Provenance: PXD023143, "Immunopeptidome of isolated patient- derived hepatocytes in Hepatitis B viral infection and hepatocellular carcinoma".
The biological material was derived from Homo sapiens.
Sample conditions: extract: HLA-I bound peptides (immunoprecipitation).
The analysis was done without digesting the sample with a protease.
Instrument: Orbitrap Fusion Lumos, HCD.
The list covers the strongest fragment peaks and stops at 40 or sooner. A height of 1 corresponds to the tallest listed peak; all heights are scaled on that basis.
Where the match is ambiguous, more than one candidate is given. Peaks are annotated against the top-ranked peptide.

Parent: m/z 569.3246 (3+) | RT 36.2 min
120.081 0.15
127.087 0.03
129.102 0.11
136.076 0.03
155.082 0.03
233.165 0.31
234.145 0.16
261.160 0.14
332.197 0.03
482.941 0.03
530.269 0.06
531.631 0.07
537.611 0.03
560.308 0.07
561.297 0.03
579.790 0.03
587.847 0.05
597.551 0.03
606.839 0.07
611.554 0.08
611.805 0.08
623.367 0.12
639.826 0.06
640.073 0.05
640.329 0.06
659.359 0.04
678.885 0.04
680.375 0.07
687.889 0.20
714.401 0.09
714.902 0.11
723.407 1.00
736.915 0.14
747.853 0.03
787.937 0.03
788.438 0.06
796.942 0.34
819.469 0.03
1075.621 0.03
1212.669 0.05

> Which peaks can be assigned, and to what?
y2 at 234.145, y7 at 819.469, y9 at 1075.621, y10++ at 587.847, y11++ at 623.367, y12++ at 687.889, y13++ at 723.407, y14++ at 796.942, y14+++ at 531.631, b2 at 261.160, b3 at 332.197, b13++ at 736.915, y1-H2O at 129.102, y12-H2O++ at 678.885, y13-H2O++ at 714.401, y14-H2O++ at 787.937, a2 at 233.165, immonium F at 120.081, y13-H2O++ iso1 at 714.902, y14-H2O++ iso1 at 788.438

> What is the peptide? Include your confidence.
LFAEAVQKSRKVDSK
P(correct): 0.99